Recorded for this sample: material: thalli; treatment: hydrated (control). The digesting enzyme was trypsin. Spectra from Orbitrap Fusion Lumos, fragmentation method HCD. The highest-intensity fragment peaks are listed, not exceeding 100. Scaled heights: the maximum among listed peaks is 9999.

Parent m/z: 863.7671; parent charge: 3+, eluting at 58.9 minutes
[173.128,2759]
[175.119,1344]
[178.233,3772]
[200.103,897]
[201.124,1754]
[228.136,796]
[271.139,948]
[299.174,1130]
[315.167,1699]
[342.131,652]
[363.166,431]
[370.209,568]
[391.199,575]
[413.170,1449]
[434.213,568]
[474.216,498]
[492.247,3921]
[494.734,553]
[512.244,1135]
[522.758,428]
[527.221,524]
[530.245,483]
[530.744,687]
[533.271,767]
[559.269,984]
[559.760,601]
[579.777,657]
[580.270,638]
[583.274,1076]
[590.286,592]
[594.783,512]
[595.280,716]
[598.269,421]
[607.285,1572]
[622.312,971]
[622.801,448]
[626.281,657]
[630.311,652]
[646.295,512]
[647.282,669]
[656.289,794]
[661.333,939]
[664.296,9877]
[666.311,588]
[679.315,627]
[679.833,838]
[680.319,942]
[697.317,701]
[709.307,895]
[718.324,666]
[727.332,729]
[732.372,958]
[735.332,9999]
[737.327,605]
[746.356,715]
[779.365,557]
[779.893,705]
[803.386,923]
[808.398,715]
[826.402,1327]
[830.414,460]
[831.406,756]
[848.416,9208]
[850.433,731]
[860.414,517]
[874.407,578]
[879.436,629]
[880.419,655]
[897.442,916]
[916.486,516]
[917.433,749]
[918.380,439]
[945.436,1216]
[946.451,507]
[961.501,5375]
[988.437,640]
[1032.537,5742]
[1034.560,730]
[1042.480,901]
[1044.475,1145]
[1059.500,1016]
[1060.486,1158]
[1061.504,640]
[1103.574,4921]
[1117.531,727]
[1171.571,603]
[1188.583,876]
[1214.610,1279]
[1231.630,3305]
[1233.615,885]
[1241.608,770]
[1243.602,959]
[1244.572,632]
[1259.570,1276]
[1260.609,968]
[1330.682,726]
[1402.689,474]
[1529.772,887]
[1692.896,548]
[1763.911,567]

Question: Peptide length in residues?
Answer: It contains 26 residues.

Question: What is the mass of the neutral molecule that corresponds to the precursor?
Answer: 2588.279 Da, the result of (m/z minus 1.00728) times 3.

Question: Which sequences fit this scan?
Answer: SINPDEAVAYGAAVQAAILAGDTSER [99%]

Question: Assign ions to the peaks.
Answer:
m/z 175.119: y(1)+ +R
m/z 391.199: y(3)+ +SE
m/z 492.247: y(4)+ +T
m/z 664.296: y(6)+ +GD
m/z 735.332: y(7)+ +A
m/z 848.416: y(8)+ +L
m/z 961.501: y(9)+ +I
m/z 1032.537: y(10)+ +A
m/z 1103.574: y(11)+ +A
m/z 1231.630: y(12)+ +Q
m/z 1330.682: y(13)+ +V
m/z 1529.772: y(16)+ +GAA
m/z 1692.896: y(17)+ +Y
m/z 1763.911: y(18)+ +A
m/z 201.124: b(2)+ +SI
m/z 315.167: b(3)+ +N
m/z 656.289: b(6)+ +PDE
m/z 727.332: b(7)+ +A
m/z 826.402: b(8)+ +V
m/z 897.442: b(9)+ +A
m/z 1060.486: b(10)+ +Y
m/z 1117.531: b(11)+ +G
m/z 1259.570: b(13)+ +AA
m/z 646.295: y(6)-H2O+
m/z 830.414: y(8)-H2O+
m/z 1214.610: y(12)-NH3+
m/z 709.307: b(7)-H2O+
m/z 808.398: b(8)-H2O+
m/z 879.436: b(9)-H2O+
m/z 880.419: b(9)-NH3+
m/z 1042.480: b(10)-H2O+
m/z 1241.608: b(13)-H2O+
m/z 173.128: a(2)+
m/z 200.103: internal QA
m/z 228.136: internal IN
m/z 299.174: internal AVQ
m/z 342.131: internal PDE
m/z 363.166: internal AYGA
m/z 370.209: internal AAVQ
m/z 413.170: internal PDEA
m/z 583.274: internal PDEAVA

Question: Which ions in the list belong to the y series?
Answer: y1, y3, y4, y6, y7, y8, y9, y10, y11, y12, y13, y16, y17 and y18.

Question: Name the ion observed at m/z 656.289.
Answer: That's b(6)+ at m/z 656.289, in other words the first 6 residues (SINPDE), charge 1+.